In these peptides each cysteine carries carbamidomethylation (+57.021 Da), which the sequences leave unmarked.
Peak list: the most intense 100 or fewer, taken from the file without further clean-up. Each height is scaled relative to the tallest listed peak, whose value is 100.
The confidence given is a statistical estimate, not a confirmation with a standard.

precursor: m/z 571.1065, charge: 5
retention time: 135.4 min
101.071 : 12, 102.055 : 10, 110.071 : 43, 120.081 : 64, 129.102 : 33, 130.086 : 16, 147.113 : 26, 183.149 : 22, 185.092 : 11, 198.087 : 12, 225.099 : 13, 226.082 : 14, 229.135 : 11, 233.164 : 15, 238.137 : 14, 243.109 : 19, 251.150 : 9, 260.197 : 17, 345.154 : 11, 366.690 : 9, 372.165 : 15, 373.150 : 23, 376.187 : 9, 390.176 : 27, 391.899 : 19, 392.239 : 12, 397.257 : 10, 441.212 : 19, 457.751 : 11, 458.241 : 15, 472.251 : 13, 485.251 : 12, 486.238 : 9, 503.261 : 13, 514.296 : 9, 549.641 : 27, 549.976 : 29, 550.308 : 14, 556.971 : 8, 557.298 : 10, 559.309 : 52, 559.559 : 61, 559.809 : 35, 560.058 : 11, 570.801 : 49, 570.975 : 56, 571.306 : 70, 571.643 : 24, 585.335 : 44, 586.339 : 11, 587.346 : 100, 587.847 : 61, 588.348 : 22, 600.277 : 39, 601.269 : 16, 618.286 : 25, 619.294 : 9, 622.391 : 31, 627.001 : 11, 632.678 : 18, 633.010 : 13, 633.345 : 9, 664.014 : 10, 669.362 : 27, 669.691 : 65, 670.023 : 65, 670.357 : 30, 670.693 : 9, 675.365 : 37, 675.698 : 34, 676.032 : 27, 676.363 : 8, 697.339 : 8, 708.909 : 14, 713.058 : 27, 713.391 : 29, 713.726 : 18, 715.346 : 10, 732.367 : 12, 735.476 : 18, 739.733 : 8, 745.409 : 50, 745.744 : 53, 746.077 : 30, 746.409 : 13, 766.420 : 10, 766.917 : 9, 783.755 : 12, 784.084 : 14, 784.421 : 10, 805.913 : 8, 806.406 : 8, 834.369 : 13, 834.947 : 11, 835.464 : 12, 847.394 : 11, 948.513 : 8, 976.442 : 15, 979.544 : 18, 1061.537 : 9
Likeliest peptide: QNFIDPLQNLHDKDLREIQHHLK
Posterior probability: 0.99
Modifications: none
Molecular formula: C126H199N39O37
Explained intensity: 51%
Cleavages seen: 14 of 22
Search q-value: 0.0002
Protein match: Endophilin-A1 (SH3GL2, Q99962)
Location: 137-159
Ion assignments:
101.071: a(1)+
102.055: Imm-E
110.071: Imm-H
120.081: Imm-F
129.102: y(1)-H2O+
130.086: y(1)-NH3+
147.113: y(1)+
225.099: b(2)-H2O+
226.082: b(2)-NH3+
243.109: b(2)+
251.150: int(LH)
260.197: y(2)+
372.165: b(3)-H2O+
373.150: b(3)-NH3+
376.187: int(FID)
390.176: b(3)+
391.899: y(9)+++
397.257: y(3)+
485.251: b(4)-H2O+
486.238: b(4)-NH3+
503.261: b(4)+
556.971: y(13)+++
587.346: y(9)++
587.847: y(9)++ isotope
588.348: y(9)++ 2nd isotope
600.277: b(5)-H2O+
618.286: b(5)+
619.294: b(5)+ isotope
632.678: y(15)+++
633.010: y(15)+++ isotope
633.345: y(15)+++ 2nd isotope
675.365: y(16)+++
675.698: y(16)+++ isotope
676.032: y(16)+++ 2nd isotope
676.363: y(16)+++ 3rd isotope
708.909: y(11)++
713.058: y(17)+++
713.391: y(17)+++ isotope
713.726: y(17)+++ 2nd isotope
715.346: b(6)+
745.409: y(18)+++
745.744: y(18)+++ isotope
746.077: y(18)+++ 2nd isotope
746.409: y(18)+++ 3rd isotope
766.420: y(12)++
766.917: y(12)++ isotope
783.755: y(19)+++
784.084: y(19)+++ isotope
784.421: y(19)+++ 2nd isotope
834.947: y(13)++
948.513: y(15)++

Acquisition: The sample originates from Homo sapiens. Experimental condition: material: brain; extract: sarkosyl-insoluble fraction; clinical group: Parkinson's disease; method: label-free LC-MS/MS, Q Exactive Plus. Protease: trypsin. Which fragmentation method? HCD.